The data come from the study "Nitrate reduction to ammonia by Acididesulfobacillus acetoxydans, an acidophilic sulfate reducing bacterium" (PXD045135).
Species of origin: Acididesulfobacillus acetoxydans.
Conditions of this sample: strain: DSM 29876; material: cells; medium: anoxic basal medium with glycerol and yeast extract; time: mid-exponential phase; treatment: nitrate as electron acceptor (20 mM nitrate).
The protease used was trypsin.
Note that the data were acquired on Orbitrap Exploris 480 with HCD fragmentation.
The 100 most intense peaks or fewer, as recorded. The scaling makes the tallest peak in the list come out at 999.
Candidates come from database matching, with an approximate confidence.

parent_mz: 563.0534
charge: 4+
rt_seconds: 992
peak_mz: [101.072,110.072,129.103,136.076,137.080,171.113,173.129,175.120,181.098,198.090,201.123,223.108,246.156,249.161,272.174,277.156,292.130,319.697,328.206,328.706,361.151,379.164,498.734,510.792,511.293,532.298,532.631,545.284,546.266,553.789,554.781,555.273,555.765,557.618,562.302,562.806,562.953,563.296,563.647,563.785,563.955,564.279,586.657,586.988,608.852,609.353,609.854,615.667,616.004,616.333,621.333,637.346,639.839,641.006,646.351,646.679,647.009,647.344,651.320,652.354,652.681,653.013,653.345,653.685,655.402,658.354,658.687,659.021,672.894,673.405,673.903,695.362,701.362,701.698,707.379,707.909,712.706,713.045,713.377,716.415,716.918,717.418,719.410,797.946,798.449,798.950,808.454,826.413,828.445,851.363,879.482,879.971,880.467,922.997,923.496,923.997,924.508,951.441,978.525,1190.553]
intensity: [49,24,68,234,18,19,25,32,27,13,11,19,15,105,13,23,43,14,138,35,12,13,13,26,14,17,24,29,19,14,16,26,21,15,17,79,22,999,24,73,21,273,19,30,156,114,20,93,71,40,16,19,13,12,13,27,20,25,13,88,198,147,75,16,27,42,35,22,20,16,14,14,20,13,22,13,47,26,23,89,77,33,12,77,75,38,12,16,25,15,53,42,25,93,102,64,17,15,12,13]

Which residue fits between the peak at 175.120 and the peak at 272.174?
The gap comes to 97.054. The residue that fits is proline (P), residue mass 97.053.

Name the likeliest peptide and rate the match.
IYQSYYSKPVHLDQRVPR
Chance of being right: 99%

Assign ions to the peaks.
136.08 is imm. Y, 608.85 is y10++, 328.21 is y5++, 609.35 is y10++ iso1, 249.16 is a2, 923.50 is y15++ iso1, 923.00 is y15++, 615.67 is y15+++, 716.42 is y12++, 797.95 is y13++, 716.92 is y12++ iso1, 798.45 is y13++ iso1, 616.00 is y15+++ iso1, 924.00 is y15++ iso2, 879.48 is y14++, 101.07 is imm. Q, 712.71 is y17+++, 292.13 is internal-YQ, 658.35 is y16+++, 616.33 is y15+++ iso2, 798.95 is y13++ iso2, 658.69 is y16+++ iso1, 328.71 is y5++ iso1, 717.42 is y12++ iso2, 175.12 is y1, 586.99 is y14+++ iso1, 655.40 is y5, 713.05 is y17+++ iso1, 510.79 is y8++, 110.07 is imm. H, 532.63 is y13+++ iso1, 713.38 is y17+++ iso2, 277.16 is b2, 659.02 is y16+++ iso2, 672.89 is y11++, 609.85 is y10++ iso2, 586.66 is y14+++, 137.08 is imm. Y iso1, 532.30 is y13+++, 562.30 is internal-PVHLD, 511.29 is y8++ iso1, 379.16 is internal-YQS, 707.91 is y12-NH3++, 272.17 is y2, 361.15 is internal-YQS-H2O

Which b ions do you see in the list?
b2.

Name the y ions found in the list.
y1, y2, y5, y8, y10, y11, y12, y13, y14, y15, y16 and y17.